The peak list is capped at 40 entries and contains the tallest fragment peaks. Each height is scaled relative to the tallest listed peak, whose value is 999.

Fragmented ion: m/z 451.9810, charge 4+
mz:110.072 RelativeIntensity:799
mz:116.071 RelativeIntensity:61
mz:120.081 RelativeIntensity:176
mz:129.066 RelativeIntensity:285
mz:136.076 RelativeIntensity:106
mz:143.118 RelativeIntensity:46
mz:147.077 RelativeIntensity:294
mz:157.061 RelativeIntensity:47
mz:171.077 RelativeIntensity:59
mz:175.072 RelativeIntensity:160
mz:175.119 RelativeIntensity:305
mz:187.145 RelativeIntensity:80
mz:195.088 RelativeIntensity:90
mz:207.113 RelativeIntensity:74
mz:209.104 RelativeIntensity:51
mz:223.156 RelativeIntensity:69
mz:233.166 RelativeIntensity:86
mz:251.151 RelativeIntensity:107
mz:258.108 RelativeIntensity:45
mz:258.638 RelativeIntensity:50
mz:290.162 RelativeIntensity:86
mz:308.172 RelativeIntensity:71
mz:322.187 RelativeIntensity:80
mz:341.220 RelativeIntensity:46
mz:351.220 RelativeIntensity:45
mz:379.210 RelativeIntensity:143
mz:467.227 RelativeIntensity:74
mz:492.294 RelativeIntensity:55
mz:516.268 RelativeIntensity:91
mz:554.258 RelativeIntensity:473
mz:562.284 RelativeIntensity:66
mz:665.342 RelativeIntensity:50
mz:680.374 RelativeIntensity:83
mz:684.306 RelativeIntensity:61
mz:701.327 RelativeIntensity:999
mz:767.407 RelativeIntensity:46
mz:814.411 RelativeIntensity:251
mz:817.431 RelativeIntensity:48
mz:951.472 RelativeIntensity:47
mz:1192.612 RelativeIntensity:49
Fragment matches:
y1 +R	175.119
y3 +YE	467.227
y4 +S	554.258
y5 +F	701.327
y6 +I	814.411
y7 +H	951.472
y10 +GLA	1192.612
y11²⁺ +H	665.342
b2 +SS	175.072
y5-NH3	684.306
b2-H2O	157.061
a2	147.077
internal HG	195.088
internal AH	209.104
internal LH-CO	223.156
internal LH	251.151
internal LHG	308.172
internal LAH	322.187
internal HGLA	379.210
immonium H	110.072
immonium F	120.081
immonium Y	136.076
Assignment: SSSTLHGLAHIFSYER
Estimated confidence: 99%
Competing matches: n/a
PTMs: none
Chemical formula: C80H121N23O25
Theoretical neutral mass: 1803.8904 Da
Error: +2.5 ppm
Matched intensity: 77%
Protein: Acid-sensing ion channel 1 (ASIC1, P78348)
Precursor neutral mass: 1803.895 Da
Residues the ladder does not order: S3-L5, G7-A9, Y14-E15

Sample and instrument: The analysed material came from Homo sapiens. Acquired with HCD fragmentation.